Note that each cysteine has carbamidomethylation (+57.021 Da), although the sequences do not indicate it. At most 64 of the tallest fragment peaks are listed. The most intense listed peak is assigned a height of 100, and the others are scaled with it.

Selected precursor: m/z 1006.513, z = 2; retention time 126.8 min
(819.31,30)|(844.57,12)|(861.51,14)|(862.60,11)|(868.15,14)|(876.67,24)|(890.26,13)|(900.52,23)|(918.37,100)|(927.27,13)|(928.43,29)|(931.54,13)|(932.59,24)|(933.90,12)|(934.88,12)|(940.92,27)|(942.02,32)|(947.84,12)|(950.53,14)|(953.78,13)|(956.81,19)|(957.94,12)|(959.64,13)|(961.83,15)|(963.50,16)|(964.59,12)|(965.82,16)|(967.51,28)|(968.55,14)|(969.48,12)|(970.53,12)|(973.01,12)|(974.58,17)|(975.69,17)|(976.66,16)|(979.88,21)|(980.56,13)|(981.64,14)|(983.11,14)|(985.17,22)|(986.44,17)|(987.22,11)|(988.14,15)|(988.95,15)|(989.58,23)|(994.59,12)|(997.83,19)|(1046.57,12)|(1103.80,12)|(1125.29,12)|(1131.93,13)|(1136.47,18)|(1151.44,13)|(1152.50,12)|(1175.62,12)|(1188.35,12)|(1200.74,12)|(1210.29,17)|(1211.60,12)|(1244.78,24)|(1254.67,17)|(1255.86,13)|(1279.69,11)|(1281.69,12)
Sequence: (-17.03)-QKLQDLEEALQQSKEEL
Posterior probability: 90%
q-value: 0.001; Taxon: Homo sapiens; Residues whose order the peaks leave open: Q1-E8, Q12-L17
Matched peaks: {"y7": 861.51, "y8": 974.58, "b8": 967.51, "b11": 1279.69, "y16-H2O 2+": 942.02, "b8 isotope": 968.55}

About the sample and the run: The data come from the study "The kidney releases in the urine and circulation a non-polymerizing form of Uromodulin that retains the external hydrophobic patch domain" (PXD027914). The sample is from Homo sapiens. Sample conditions: method: Orbitrap Fusion Lumos, chymotrypsin digest, CID. Proteins were digested with chymotrypsin. The fragments were produced by CID. The fragment scans are low resolution (about ±0.5 m/z).